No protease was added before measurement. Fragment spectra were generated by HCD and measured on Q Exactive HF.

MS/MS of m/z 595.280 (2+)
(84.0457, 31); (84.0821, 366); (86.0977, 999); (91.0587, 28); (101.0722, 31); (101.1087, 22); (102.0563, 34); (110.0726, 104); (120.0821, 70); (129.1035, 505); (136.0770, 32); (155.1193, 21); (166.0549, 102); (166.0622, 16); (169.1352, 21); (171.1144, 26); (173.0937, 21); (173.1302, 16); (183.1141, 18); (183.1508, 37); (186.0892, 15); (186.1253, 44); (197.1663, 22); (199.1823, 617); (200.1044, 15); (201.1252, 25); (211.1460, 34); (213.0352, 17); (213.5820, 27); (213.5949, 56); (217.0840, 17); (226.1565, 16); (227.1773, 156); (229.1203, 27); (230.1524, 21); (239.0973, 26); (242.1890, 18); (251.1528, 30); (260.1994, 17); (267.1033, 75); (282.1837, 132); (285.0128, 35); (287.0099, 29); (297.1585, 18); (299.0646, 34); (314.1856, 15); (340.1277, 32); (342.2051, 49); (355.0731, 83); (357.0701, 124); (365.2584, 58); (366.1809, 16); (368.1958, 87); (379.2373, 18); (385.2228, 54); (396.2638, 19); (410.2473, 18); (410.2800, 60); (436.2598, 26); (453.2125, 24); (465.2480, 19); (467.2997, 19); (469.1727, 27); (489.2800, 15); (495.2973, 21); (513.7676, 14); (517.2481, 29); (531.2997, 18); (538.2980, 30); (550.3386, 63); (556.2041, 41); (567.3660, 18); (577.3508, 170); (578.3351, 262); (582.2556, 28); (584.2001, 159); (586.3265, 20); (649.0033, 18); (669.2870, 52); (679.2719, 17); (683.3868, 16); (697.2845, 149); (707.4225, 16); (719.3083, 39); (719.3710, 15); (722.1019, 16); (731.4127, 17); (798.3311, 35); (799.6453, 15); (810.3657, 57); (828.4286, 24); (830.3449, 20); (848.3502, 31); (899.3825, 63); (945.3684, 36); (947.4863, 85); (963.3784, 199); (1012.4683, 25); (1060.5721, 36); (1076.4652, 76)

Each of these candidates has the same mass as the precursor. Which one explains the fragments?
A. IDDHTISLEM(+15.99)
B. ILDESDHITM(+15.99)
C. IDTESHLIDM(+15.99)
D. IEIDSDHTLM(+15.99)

Result: B, ILDESDHITM(+15.99). Looking at matched b and y ions, we get 4 for A, 10 for B, 4 for C and 5 for D.

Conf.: near certain, 99%
Assigned peaks: 86.0977: imm(L/I), 199.1823: a2, 963.3784: y8, 227.1773: b2, 110.0726: imm(H), 166.0549: y1, 1076.4652: y9, 267.1033: y2, 899.3825: y8-CH4SO, 810.3657: b7, 342.2051: b3, 719.3083: y6, 945.3684: y8-H2O, 102.0563: imm(E), 340.1277: int(SDH), 848.3502: y7, 84.0457: imm(E-H2O), 517.2481: y4, 469.1727: int(ESDH), 1012.4683: y9-CH4SO, 453.2125: int(SDHI), 830.3449: y7-H2O, 366.1809: int(DHI)
Probably mixed in: KLSEELSGGRL (2+, m/z 594.84): 242.1890: b2, 489.2800: y5, 731.4127: y7, 947.4863: y9, 1060.5721: y10